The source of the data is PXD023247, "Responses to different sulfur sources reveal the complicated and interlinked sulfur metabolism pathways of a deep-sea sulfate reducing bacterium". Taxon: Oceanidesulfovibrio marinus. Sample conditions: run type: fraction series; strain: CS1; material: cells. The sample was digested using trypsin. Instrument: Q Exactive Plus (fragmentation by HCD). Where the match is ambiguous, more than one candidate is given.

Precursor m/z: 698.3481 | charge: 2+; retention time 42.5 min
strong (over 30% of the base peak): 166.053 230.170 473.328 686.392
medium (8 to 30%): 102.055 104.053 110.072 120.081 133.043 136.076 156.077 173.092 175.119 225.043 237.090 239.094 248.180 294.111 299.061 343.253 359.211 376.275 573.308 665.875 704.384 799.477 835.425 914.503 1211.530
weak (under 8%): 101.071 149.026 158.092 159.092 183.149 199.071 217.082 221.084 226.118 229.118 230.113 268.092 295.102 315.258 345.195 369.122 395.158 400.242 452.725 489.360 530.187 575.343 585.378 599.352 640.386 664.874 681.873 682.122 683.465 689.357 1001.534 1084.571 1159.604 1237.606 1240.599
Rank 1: (+229.16)-DLDLIDSTGAM(+15.99) - 99%
Formula: C55[13C]4H99N12[15N]O23S; Calculated mass: 1394.6802 Da; Intensity explained: 44%; Protein match: Glycine betaine ABC transporter substrate-binding protein (DQK91_03140, A0A6P1ZJF1); Residues: 162-172; Observed mass: 1394.682 Da; Termini: one end was not made by the enzyme; Residues whose order the peaks leave open: L2-D3
Fragment matches:
y1 166.053
y2 237.090
y3 294.111
y4 395.158
b1 345.195
b3 573.308
b4 686.392
b5 799.477
b6 914.503
b7 1001.534
b9 1159.604
y1-CH4SO 102.055
y2-CH4SO 173.092
y3-CH4SO 230.113
b8-H2O 1084.571
M immonium 104.053
tag ion 230.170